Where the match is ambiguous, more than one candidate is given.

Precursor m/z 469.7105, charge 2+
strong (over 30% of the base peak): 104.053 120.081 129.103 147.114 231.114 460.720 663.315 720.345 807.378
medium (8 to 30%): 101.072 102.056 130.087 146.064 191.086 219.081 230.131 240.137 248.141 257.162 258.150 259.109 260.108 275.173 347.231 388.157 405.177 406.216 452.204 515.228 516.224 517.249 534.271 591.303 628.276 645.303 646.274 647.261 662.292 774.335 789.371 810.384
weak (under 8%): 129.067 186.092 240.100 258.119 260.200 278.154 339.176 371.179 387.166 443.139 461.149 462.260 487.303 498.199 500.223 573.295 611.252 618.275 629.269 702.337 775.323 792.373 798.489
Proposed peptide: MSEEDSLK - 90%
Mods: none
Molecular formula: C37H63N9O17S
Calculated monoisotopic mass: 937.4063 Da
Precursor error: +0.2 ppm
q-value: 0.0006
Protein match: Zinc- or iron-chelating domain containing protein (DEACI_0274, A0A8S0W1P0)
Position in protein: 77-84
Organism: Acididesulfobacillus acetoxydans
Annotated peaks: y(7) 807.378, imm M 104.053, y(1)-H2O 129.103, y(1) 147.114, y(6) 720.345, imm E 102.056, y(1)-NH3 130.087, a(2) 191.086, y(5) 591.303, y(7)-H2O 789.371, y(3) 347.231, b(2) 219.081, y(4) 462.260, y(6)-H2O 702.337, y(2) 260.200, y(5)-H2O 573.295

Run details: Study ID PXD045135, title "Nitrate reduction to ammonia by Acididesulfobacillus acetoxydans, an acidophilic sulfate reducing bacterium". Organism: Acididesulfobacillus acetoxydans. Acididesulfobacillus acetoxydans, an acidophilic sulfate reducer, was grown with nitrate or sulfate as electron acceptor to find enzymes of dissimilatory nitrate reduction to ammonium. Comparative proteomics of four biological replicates per condition was performed. Conditions of this sample: strain: DSM 29876; material: cells; medium: anoxic basal medium with glycerol and yeast extract; time: mid-exponential phase; treatment: nitrate as electron acceptor (20 mM nitrate). The proteins were cleaved with trypsin. Setup: Orbitrap Exploris 480, HCD.